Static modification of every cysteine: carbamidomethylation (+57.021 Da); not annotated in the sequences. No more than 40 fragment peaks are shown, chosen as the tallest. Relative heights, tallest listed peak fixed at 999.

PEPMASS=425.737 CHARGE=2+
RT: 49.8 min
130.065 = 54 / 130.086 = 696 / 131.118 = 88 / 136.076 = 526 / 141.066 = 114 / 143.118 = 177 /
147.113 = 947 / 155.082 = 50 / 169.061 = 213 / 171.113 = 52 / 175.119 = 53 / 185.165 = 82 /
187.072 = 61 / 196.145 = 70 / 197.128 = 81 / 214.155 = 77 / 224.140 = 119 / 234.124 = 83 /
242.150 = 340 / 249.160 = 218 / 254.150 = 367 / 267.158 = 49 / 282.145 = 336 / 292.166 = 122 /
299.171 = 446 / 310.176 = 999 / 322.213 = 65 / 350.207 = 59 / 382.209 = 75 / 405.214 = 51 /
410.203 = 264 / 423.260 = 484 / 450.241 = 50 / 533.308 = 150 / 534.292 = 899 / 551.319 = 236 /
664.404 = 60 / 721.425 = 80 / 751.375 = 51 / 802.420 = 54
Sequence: EGLQLYK (0.99)
PTMs: none
Share of listed intensity explained: 80%
Backbone bonds with an ion: 6 of 6
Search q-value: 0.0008
Species: Cajanus cajan
Annotated peaks: 147.113: y1 | 310.176: y2 | 423.260: y3 | 551.319: y4 | 664.404: y5 | 721.425: y6 | 187.072: b2 | 130.086: y1-NH3 | 292.166: y2-H2O | 533.308: y4-H2O | 534.292: y4-NH3 | 169.061: b2-H2O | 282.145: b3-H2O | 410.203: b4-H2O | 143.118: internal-GL-CO | 171.113: internal-GL | 214.155: internal-LQ-CO | 242.150: internal-LQ | 299.171: internal-GLQ | 405.214: internal-QLY | 136.076: immonium Y

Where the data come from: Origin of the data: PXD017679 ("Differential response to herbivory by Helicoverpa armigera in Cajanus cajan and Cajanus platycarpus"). The sample originates from Cajanus cajan. Leaf proteomes of pod borer susceptible Cajanus cajan and resistant wild relative Cajanus platycarpus are compared after Helicoverpa armigera herbivory. The design likely includes control and herbivore-fed leaves at time points such as 96 h. Protease: trypsin. Instrument used: Q Exactive HF.